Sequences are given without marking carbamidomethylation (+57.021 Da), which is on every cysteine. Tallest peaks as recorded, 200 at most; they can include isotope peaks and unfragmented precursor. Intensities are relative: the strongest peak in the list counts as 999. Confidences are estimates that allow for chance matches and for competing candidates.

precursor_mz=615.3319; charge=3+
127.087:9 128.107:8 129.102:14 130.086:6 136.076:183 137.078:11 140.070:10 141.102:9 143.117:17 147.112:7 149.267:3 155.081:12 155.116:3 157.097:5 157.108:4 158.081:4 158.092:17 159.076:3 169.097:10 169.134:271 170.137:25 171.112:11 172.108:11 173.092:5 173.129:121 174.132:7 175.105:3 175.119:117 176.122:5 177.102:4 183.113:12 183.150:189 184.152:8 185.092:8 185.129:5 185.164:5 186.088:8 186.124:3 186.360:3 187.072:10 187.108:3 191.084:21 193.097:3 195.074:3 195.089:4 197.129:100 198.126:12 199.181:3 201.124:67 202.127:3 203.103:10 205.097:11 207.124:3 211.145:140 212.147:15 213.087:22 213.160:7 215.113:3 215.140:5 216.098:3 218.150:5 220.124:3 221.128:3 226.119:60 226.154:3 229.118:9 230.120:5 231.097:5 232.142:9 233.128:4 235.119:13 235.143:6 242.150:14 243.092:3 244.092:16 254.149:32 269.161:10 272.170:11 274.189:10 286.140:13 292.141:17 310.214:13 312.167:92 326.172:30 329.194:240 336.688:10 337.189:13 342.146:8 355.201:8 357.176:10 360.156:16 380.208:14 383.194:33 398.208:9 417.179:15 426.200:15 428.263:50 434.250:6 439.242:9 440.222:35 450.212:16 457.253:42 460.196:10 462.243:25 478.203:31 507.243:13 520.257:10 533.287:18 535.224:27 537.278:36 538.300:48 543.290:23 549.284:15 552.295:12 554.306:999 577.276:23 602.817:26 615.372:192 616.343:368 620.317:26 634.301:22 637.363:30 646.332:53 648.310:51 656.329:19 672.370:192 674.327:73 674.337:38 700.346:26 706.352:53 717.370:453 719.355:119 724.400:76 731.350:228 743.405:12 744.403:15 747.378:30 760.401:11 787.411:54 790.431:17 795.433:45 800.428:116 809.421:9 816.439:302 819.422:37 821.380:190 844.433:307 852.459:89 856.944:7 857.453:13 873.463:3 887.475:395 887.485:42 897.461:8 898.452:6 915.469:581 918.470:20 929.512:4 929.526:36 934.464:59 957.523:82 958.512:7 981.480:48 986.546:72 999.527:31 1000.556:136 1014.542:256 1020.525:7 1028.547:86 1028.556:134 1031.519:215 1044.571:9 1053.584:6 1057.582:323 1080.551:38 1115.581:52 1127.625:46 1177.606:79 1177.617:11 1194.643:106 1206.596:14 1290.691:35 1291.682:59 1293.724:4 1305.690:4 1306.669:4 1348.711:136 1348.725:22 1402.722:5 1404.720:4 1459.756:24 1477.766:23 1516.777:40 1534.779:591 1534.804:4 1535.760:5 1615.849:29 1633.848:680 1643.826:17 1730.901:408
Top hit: IPVGEGPHGLAVYPQPGR
P(correct): 0.99
Modified residues: none; Molecular formula: C84H130N24O23; Mass error: -0.1 ppm; Matched intensity: 60%; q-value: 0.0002; Source protein: Lactonase, 7-bladed beta-propeller (SRIMR7_34160, A0ABY3ZA52); Residues whose order the peaks leave open: G6-P7
Peaks accounted for: 127.087 GP-CO internal, 129.102 VG-CO internal, 136.076 Y immonium, 137.078 Y immonium iso1, 143.117 GL-CO internal, 155.081 GP internal, 157.097 VG internal, 157.108 y1-H2O, 158.092 y1-NH3, 159.076 GE-CO internal, 169.134 PV-CO internal, 170.137 PV-CO internal iso1, 171.112 GL internal, 175.119 y1, 176.122 y1 iso1, 183.150 a2, 184.152 a2 iso1, 185.129 LA internal, 187.072 GE internal, 195.089 HG internal, 197.129 PV internal, 198.126 PQ-CO internal, 207.124 PH-CO internal, 211.145 b2, 212.147 b2 iso1, 215.113 y2-NH3, 226.119 PQ internal, 232.142 y2, 235.119 PH internal, 242.150 GLA internal, 244.092 GEG internal, 254.149 PVG internal, 286.140 VGE internal, 292.141 GPH internal, 310.214 b3, 312.167 y3-NH3, 329.194 y3, 383.194 PVGE internal, 439.242 y4-H2O, 440.222 y4-NH3, 457.253 y4, 537.278 y5-NH3, 554.306 y5, 700.346 y6-NH3, 717.370 y6, 787.411 b8, 816.439 y7, 844.433 b9, 856.944 y17-H2O++, 857.453 y17-H2O++ iso1, 887.475 y8, 929.526 a10, 957.523 b10, 1000.556 y9, 1028.556 b11, 1057.582 y10, 1127.625 b12, 1177.606 y11-NH3, 1194.643 y11, 1290.691 b13, 1348.711 y13, 1459.756 y14-H2O, 1477.766 y14, 1516.777 y15-H2O, 1534.779 y15, 1615.849 y16-H2O, 1633.848 y16, 1730.901 y17

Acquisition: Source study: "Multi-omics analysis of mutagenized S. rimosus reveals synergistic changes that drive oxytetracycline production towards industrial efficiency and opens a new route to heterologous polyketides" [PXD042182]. Sample: Streptomyces rimosus subsp. rimosus. The sample: material: cells. Proteins were proteolysed with trypsin. For these measurements the instrument was Q Exactive HF. The software merged each recognised isotope cluster into one peak at charge 1.